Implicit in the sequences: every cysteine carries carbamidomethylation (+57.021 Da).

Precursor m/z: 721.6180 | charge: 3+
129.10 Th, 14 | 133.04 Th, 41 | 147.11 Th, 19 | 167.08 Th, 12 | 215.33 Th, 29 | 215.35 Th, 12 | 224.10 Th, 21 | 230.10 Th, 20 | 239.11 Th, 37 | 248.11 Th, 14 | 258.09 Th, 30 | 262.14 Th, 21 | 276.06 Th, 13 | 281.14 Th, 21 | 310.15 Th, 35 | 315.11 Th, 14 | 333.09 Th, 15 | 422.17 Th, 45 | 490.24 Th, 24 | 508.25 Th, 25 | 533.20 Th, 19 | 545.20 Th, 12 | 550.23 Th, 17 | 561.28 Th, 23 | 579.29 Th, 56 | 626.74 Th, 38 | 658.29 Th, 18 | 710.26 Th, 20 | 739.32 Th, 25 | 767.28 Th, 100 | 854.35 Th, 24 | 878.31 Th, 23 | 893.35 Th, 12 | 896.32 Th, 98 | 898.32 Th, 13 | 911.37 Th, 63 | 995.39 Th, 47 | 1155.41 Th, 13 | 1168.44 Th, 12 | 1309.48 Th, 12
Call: HTAPTACDGPCVEGCQCDK - 99%
Modified residues: only the fixed ones; Mass error: +1.7 ppm; Explained intensity: 88%; From protein: Mucin-2 (Fcgbpl1, E9PVG8); Position in protein: 1552-1570; Protein's organism: Mus musculus
Interpreted peaks: 129.10 -> y1-H2O; 133.04 -> C(cam) immonium; 147.11 -> y1; 230.10 -> internal PC-CO; 239.11 -> b2; 258.09 -> internal PC; 262.14 -> y2; 276.06 -> internal CD; 281.14 -> b6-H2O++; 310.15 -> b3; 315.11 -> internal GPC; 333.09 -> internal CDG; 422.17 -> y3; 490.24 -> b5-H2O; 508.25 -> b5; 533.20 -> y4-NH3; 545.20 -> internal PTACD; 550.23 -> y4; 561.28 -> b6-H2O; 579.29 -> b6; 626.74 -> y10++; 710.26 -> y5; 739.32 -> b7; 767.28 -> y6; 854.35 -> b8; 878.31 -> y7-H2O; 893.35 -> b9-H2O; 896.32 -> y7; 911.37 -> b9; 995.39 -> y8; 1155.41 -> y9; 1168.44 -> b11

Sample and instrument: Organism(s): Mus musculus. Sample details: material: prostate tissue small extracellular vesicles; extract: ultracentrifugation with iodixanol density cushion. The proteins had been digested by trypsin. Measured on Q Exactive HF (HCD).